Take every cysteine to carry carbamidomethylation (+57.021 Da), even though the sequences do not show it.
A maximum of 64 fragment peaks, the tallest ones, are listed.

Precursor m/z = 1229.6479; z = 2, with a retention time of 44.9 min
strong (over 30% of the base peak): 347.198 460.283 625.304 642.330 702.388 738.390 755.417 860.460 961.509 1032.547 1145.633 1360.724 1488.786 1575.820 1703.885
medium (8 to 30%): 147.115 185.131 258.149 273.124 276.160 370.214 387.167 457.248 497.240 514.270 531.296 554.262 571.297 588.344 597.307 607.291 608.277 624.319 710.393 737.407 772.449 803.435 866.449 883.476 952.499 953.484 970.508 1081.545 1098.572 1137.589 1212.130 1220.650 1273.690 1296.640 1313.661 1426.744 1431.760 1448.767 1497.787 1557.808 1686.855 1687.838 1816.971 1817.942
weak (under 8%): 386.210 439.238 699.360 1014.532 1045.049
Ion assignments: 147.115 is y1, 185.131 is b2, 258.149 is y2-H2O, 273.124 is internal-ANS, 276.160 is y2, 347.198 is y3, 370.214 is b4, 386.210 is internal-SGQL, 387.167 is internal-NSGQ, 439.238 is b5-H2O, 457.248 is b5, 460.283 is y4, 497.240 is b6-NH3, 514.270 is b6, 588.344 is y5, 624.319 is b7-H2O, 625.304 is b7-NH3, 642.330 is b7, 702.388 is y6, 737.407 is b8-H2O, 738.390 is b8-NH3, 755.417 is b8, 803.435 is y7, 860.460 is y8, 866.449 is b9-NH3, 883.476 is b9, 952.499 is b10-H2O, 953.484 is b10-NH3, 961.509 is y9, 970.508 is b10, 1014.532 is y10-H2O, 1032.547 is y10, 1045.049 is y21++, 1081.545 is b12-NH3, 1098.572 is b12, 1137.589 is y23++, 1145.633 is y11, 1220.650 is precursor-H2O++, 1273.690 is y12, 1296.640 is b14-NH3, 1313.661 is b14, 1360.724 is y13, 1426.744 is b15, 1431.760 is y14, 1488.786 is y15, 1497.787 is b16, 1557.808 is y16-H2O, 1575.820 is y16, 1686.855 is y17-NH3, 1703.885 is y17, 1816.971 is y18
Proposed peptides:
- LAANSGQLQSGASQLATGTNQLAEK, 99%
Modified residues: none | Matched intensity: 91% | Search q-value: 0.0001 | Observed mass: 2457.281 Da | Residues whose order the peaks leave open: L1-A2, A3-N4

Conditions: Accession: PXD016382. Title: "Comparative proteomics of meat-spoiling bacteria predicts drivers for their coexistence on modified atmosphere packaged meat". Recorded for this sample: material: bacterial cells; medium: meat simulation medium; time: exponential growth phase. enzyme=trypsin. These are HCD spectra acquired on Q Exactive HF-X.